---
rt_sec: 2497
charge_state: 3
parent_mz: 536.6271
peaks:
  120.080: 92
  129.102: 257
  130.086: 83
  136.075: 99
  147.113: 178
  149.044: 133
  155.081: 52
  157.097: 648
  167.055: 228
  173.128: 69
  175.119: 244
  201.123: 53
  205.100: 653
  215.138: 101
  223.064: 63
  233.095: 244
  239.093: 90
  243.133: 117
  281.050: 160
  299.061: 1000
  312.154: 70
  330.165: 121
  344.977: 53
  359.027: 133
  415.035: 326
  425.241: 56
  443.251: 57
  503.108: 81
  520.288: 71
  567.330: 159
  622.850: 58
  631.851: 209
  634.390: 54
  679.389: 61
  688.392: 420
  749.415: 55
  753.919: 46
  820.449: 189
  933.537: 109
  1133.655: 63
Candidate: TMLESLIADKSGSKK (confident, 99%)
Theoretical neutral mass: 1606.8600 Da
Precursor mass error: -0.3 ppm
Bond coverage: 9 of 14
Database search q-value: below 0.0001
Neutral mass: 1606.859 Da
Residues the ladder does not order: S5-L6, K10-K14
Annotated peaks: 205.100 -> a2, 688.392 -> y13^2+, 129.102 -> y1-H2O, 233.095 -> b2, 631.851 -> y12^2+, 820.449 -> y8, 147.113 -> y1, 567.330 -> y11^2+, 330.165 -> internal LES, 933.537 -> y9, 130.086 -> y1-NH3, 312.154 -> internal LES-H2O, 1133.655 -> y11, 679.389 -> y13-H2O^2+, 622.850 -> y12-H2O^2+, 443.251 -> internal LESL, 749.415 -> y7, 634.390 -> y6, 753.919 -> y14^2+

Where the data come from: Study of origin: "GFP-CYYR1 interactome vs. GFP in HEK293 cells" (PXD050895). Taxon: Homo sapiens. Digested with trypsin. Measured on Q Exactive HF-X (HCD).